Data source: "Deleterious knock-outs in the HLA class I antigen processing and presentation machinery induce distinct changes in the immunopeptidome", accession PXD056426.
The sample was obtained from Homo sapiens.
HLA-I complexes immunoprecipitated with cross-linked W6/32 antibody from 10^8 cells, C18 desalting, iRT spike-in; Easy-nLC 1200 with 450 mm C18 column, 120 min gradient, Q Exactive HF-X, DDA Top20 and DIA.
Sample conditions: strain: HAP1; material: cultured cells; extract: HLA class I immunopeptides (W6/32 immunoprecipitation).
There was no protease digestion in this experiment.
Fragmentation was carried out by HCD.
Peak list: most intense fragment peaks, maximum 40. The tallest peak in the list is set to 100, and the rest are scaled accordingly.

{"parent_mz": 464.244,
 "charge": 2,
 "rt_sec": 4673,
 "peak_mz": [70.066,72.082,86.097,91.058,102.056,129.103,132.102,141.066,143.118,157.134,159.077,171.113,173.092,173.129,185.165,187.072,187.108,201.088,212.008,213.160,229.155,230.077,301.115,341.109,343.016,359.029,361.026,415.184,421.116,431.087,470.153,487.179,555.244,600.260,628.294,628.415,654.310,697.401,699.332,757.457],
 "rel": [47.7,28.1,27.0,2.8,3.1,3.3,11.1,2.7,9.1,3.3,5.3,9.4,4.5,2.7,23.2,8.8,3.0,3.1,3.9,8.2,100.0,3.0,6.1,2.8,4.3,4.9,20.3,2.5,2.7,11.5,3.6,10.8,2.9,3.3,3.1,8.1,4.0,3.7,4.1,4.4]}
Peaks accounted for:
mz,ion
132.102,y1 +L
229.155,y2 +P
213.160,b2 +VL
628.294,b6
699.332,b7 +A
185.165,a2
143.118,internal-LG-CO
159.077,internal-GE-CO
171.113,internal-LG
187.072,internal-GE
230.077,internal-DN
301.115,internal-DNA
415.184,internal-LGED
70.066,Imm-P
72.082,Imm-V
86.097,Imm-L/I
102.056,Imm-E
Candidate: VLGEDNAPL 0.95
Mods: none; Explained intensity: 72%; Bond coverage: 4 of 8; Taxon: Homo sapiens